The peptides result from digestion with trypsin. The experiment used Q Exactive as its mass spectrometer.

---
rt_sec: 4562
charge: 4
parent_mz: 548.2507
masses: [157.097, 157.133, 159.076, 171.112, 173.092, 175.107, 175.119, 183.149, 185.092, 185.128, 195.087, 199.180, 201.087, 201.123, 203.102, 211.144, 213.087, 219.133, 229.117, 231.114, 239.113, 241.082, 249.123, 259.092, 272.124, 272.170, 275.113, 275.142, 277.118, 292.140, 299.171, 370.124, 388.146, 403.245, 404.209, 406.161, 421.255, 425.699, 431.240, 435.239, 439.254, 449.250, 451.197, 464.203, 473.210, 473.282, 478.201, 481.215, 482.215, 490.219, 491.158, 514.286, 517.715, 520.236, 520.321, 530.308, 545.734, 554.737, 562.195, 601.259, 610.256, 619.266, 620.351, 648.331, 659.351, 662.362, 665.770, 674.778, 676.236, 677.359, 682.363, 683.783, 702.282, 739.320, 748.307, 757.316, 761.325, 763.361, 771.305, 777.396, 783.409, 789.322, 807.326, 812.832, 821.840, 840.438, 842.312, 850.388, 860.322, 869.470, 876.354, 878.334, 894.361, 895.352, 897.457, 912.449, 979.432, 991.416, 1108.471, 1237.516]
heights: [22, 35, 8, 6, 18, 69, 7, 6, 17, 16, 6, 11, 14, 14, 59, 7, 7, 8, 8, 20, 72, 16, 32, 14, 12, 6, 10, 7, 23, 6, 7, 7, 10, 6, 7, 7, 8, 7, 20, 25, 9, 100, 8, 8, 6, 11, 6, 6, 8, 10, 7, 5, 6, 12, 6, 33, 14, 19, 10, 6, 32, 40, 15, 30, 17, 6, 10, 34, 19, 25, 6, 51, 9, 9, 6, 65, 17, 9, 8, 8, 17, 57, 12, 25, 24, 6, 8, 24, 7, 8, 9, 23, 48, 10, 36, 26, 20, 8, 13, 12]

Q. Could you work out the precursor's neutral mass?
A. It comes to 2188.974 Da, via (m/z − 1.00728) × 4.

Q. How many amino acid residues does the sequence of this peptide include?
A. Number of residues: 18.

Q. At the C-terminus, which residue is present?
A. Glutamate, written E.

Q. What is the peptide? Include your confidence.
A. HTPLVEFEEEESDKRESE [firm]

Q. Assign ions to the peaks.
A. 520.236 y4, 648.331 y5, 763.361 y6, 850.388 y7, 425.699 y7²⁺, 979.432 y8, 490.219 y8²⁺, 1108.471 y9, 554.737 y9²⁺, 1237.516 y10, 619.266 y10²⁺, 683.783 y11²⁺, 757.316 y12²⁺, 821.840 y13²⁺, 239.113 b2, 449.250 b4, 677.359 b6, 481.215 y8-H2O²⁺, 545.734 y9-H2O²⁺, 610.256 y10-H2O²⁺, 674.778 y11-H2O²⁺, 748.307 y12-H2O²⁺, 812.832 y13-H2O²⁺, 431.240 b4-H2O, 530.308 b5-H2O, 659.351 b6-H2O, 421.255 a4, 183.149 int PL-CO, 201.123 int VE-CO, 211.144 int PL, 229.117 int VE, 241.082 int EE-H2O, 249.123 int EF-CO, 259.092 int EE, 277.118 int EF, 406.161 int EFE, 439.254 int PLVE

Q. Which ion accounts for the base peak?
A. The annotation at m/z 449.250 is b4, which stands for the first 4 residues (HTPL), charge 1+.

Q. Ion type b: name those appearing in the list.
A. b2, b4 and b6.

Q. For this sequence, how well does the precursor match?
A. The calculated value is m/z 548.2513, and the resulting error is -1.1 ppm.

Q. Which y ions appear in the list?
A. y4, y5, y6, y7, y8, y9, y10, y11, y12 and y13.